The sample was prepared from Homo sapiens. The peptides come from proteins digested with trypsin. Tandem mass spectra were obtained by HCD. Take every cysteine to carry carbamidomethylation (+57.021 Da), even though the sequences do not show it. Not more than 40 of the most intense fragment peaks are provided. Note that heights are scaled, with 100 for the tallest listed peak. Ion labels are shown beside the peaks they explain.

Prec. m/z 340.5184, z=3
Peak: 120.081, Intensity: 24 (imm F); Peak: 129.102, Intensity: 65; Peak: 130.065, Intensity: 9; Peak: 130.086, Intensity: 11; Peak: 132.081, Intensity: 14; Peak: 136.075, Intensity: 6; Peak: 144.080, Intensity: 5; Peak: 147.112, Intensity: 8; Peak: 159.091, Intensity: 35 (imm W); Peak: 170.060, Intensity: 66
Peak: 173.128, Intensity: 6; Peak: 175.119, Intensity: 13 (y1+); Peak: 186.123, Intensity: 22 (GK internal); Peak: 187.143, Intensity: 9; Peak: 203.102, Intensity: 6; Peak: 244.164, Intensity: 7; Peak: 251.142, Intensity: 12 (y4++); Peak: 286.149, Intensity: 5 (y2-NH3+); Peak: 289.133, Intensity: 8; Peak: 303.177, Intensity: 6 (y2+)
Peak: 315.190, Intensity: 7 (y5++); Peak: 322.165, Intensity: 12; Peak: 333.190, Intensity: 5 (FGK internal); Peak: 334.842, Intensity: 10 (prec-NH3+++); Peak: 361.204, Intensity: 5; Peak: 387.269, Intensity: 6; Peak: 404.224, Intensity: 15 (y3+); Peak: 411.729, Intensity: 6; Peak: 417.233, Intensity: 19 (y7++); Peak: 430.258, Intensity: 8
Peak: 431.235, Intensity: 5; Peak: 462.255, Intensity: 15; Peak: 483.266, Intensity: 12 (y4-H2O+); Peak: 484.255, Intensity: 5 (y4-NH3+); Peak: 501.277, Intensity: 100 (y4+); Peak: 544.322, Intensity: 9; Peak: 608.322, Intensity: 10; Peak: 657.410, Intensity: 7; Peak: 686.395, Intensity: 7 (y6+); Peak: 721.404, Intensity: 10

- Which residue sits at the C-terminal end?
  Arginine, i.e. R.

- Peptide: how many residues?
  8 residues.

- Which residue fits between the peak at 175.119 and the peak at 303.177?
  The spacing of 128.058 matches glutamine (Q), whose residue mass is 128.059.

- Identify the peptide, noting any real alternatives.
  1) WFGKPTQR, probability 99%

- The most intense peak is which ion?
  That's y4+ at m/z 501.277, in other words the last 4 residues (PTQR), charge 1+.